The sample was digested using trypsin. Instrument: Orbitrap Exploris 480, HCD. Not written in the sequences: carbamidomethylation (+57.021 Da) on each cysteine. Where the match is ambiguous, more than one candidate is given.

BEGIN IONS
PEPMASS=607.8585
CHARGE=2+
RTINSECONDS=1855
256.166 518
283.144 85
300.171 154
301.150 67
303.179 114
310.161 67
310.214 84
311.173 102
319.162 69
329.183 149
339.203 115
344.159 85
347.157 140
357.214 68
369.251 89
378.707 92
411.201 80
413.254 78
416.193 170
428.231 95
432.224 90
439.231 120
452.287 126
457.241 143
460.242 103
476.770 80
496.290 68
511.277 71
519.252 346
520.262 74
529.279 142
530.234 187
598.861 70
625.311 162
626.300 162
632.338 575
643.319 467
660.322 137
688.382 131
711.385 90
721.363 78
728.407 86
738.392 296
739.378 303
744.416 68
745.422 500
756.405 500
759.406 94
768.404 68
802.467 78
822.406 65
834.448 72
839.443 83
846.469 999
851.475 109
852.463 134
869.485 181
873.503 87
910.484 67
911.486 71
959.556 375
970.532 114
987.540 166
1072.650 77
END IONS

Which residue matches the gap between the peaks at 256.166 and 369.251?
The step is 113.085; leucine or isoleucine (L/I) has residue mass 113.084 and matches it.

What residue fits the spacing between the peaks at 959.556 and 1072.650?
The spacing of 113.094 matches leucine or isoleucine (L/I), whose residue mass is 113.084.

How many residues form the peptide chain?
Residues: 11.

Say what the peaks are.
303.179 -> y2 +QR | 432.224 -> y3 +E | 519.252 -> y4 +S | 632.338 -> y5 +L | 745.422 -> y6 +L | 846.469 -> y7 +T | 959.556 -> y8 +L | 1072.650 -> y9 +L | 256.166 -> b3 +AAL | 369.251 -> b4 +L | 452.287 -> b5-H2O | 598.861 -> prec-H2O²⁺

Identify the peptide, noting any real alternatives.
AALLTLLSEQR - 0.99